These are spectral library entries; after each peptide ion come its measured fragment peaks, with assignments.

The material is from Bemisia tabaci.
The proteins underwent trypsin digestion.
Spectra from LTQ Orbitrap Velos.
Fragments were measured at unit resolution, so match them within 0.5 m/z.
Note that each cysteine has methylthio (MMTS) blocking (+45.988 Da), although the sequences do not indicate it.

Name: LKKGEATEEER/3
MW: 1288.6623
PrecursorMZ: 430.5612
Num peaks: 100
129.1 10
175.1 14 y1
197.3 3
208.3 3
231.2 6
241.3 3
242.3 7
256.0 2
286.4 4
300.8 3
304.4 43
305.5 12
306.6 2
314.6 11 b6^2+
321.2 5
323.6 6
332.5 14 y5^2+
341.3 2
342.3 11 a3
343.3 6
347.0 3
347.7 3
351.0 5
356.2 18 b7-NH3^2+ or b7-H2O^2+
359.1 5
360.2 3
365.1 22 b7^2+
368.2 3
370.5 3
380.5 3
386.4 2
387.4 4
390.4 2
393.1 3
397.6 4
398.6 5
406.3 4
407.3 4
408.1 4
409.2 2
410.3 12 b4-NH3
411.5 7
412.6 6
413.4 6
415.4 15
416.3 13
417.3 2
418.9 48
420.6 18
421.6 14
422.4 9
424.0 3
424.8 100 p-H2O^3+
425.5 2
433.3 7
434.5 3
443.5 3
451.8 3
469.4 5
476.0 3
479.9 3
484.9 13 b9-H2O^2+
487.2 4
493.9 36 b9^2+
495.0 3
507.5 3
514.3 7
515.9 43 y9-H2O^2+
516.8 7
520.1 3
524.8 71 y9^2+
525.7 6
544.1 11 y4-H2O
549.4 4
556.2 5 b5
557.3 3
558.4 11 b10^2+
562.2 52 y4
563.2 13 y4 M+1
579.9 21 y10-H2O^2+
580.8 3
586.7 3
588.9 60 y10^2+
589.7 5
593.4 2
598.3 3
615.2 8
616.3 6
617.4 3
619.2 4
627.4 13 b6
628.4 5 b6 M+1
663.2 17 y5
664.2 5 y5 M+1
728.4 5 b7
729.4 2 b7 M+1
732.4 3
734.2 4 y6
745.3 3
920.3 2
Probability correct: 0.99

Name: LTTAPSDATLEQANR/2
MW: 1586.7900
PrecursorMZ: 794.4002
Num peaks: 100
280.3 4
285.4 3
286.4 4
294.3 4
295.4 4
298.3 6
351.4 4
360.5 4
369.5 11
385.5 3
387.5 6
388.5 3
409.4 5
410.4 7
483.3 2
488.4 13 y4
489.3 3 y4 M+1
499.3 4
500.2 5
509.2 3
531.2 4
548.2 3
579.2 3
580.3 7
581.4 3
592.5 7
593.4 2
601.4 50 y11^2+
617.2 21 y5
618.3 4 y5 M+1
619.3 2
627.5 2
629.3 3
630.3 3
631.2 2
636.7 10 y12^2+
637.3 5
647.3 7
648.4 3
650.4 2
654.4 2
668.3 2 b7-H2O
669.5 3
670.3 2
678.4 19 y13-H2O^2+
686.4 7
687.5 15 y13^2+
721.6 4
728.9 4
730.3 12 y6
731.4 3 y6 M+1
737.9 4
739.2 5 b8-H2O
740.4 4
742.4 2
744.8 3
749.3 4
750.4 3
757.4 4
758.5 3
759.2 4
761.5 3
763.5 5
765.6 3
768.0 4
770.5 2
771.8 5
772.8 2
775.3 7
776.4 70
777.4 16
778.6 3
783.3 2
785.2 17 p-H2O^2+
785.8 8
831.3 12 y7
832.3 5 y7 M+1
840.3 5 b9-H2O
902.4 15 y8
903.5 4 y8 M+1
910.7 3
934.4 2
935.4 3
953.3 4 b10-H2O
954.4 2 b10-H2O M+1
971.4 2 b10
991.6 2
1017.2 4
1082.4 4
1083.5 2
1098.3 3
1104.4 5 y10
1183.4 4
1184.4 3
1201.4 100 y11
1202.4 46 y11 M+1
1272.4 4
1342.4 3
1373.6 3 y13
1374.5 4
Probability correct: 0.99